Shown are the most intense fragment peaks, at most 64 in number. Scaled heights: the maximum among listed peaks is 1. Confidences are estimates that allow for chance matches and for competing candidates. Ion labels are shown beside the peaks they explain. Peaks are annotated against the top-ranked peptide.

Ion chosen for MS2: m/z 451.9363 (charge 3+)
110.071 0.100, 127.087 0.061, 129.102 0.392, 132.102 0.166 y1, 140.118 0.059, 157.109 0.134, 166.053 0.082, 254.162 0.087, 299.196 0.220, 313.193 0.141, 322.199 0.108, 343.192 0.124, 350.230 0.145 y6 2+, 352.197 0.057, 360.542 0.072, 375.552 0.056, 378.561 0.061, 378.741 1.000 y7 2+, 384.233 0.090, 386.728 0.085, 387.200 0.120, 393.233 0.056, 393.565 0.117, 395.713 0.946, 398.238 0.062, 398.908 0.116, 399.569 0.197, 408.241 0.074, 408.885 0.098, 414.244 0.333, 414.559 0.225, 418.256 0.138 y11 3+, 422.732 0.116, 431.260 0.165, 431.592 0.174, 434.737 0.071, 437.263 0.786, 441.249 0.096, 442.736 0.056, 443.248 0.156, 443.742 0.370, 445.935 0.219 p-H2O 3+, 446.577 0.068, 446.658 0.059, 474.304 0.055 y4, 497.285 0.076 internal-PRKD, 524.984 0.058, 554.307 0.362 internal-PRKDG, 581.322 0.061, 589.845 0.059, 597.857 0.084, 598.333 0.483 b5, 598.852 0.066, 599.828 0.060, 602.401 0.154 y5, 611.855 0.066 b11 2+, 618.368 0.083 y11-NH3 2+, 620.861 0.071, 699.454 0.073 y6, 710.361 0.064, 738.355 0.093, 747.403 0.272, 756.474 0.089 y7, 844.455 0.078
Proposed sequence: TPRKDGPKRSVL
Estimated confidence: 0.90
Monoisotopic mass: 1352.7888 Da
Precursor mass error: -1.3 ppm
Share of listed intensity explained: 30%
Bond coverage: 6 of 11
From protein: PHD finger protein 10 (PHF10, Q8WUB8)
Protein's organism: Homo sapiens

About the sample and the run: Species: Homo sapiens. The sample: clinical group: metastatic ovarian cancer; extract: HLA class I immunopeptidome. Keep in mind that nobody digested this sample with a protease before measuring it. MS instrument: Orbitrap Eclipse | fragmentation: HCD.